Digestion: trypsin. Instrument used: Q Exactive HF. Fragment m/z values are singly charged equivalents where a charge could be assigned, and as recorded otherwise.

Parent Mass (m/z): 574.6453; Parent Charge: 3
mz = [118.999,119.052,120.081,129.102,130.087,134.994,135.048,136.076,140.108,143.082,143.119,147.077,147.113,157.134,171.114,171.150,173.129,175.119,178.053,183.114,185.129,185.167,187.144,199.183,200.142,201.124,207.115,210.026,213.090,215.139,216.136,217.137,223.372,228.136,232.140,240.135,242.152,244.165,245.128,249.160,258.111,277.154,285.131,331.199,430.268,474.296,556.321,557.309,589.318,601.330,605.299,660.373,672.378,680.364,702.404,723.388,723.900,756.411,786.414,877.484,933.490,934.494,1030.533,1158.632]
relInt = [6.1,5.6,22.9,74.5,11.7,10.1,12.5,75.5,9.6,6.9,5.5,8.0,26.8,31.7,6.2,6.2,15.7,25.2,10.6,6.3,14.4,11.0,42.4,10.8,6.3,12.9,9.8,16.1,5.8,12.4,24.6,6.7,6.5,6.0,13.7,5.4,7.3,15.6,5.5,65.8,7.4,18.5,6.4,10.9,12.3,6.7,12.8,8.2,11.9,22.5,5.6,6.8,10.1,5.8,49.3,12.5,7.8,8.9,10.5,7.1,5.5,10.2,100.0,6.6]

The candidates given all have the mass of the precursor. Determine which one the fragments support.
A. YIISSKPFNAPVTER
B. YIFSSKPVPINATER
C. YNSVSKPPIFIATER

(A)

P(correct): 0.99
Ions assigned:
- y1, 175.119
- y5, 601.330
- y6, 672.378
- y7, 786.414
- y8, 933.490
- y9, 1030.533
- y10, 1158.632
- y13^2, 723.388
- b2, 277.154
- a2, 249.160
- immonium F, 120.081
- immonium Y, 136.076